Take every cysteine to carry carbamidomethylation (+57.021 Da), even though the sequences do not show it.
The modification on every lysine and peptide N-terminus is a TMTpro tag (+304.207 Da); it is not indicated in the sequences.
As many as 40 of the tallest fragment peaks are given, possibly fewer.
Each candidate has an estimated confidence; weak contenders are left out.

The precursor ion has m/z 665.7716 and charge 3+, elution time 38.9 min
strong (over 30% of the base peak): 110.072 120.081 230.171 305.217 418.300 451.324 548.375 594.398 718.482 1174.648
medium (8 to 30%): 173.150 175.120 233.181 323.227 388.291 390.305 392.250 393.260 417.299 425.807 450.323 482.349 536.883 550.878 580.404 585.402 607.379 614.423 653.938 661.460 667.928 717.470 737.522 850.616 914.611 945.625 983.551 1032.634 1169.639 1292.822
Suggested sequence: KLLHSFLPK (99%)
Modifications: only the fixed ones; Calculated mass: 1994.2862 Da; Share of listed intensity explained: 47%; Measured neutral mass: 1994.293 Da
Interpreted peaks:
m/z 548.375: y_2
m/z 110.072: immonium H
m/z 451.324: y_1
m/z 305.217: whole tag
m/z 120.081: immonium F
m/z 594.398: b_5(2+)
m/z 550.878: b_4(2+)
m/z 425.807: b_2(2+)
m/z 667.928: b_6(2+)
m/z 417.299: b_2-NH3(2+)
m/z 482.349: b_3(2+)
m/z 850.616: b_2
m/z 661.460: y_3
m/z 1032.634: y_6
m/z 737.522: b_1

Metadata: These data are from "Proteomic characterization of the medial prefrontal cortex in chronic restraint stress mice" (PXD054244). This one is from Mus musculus. The protease here was trypsin. Analysis was carried out on Orbitrap Fusion Lumos.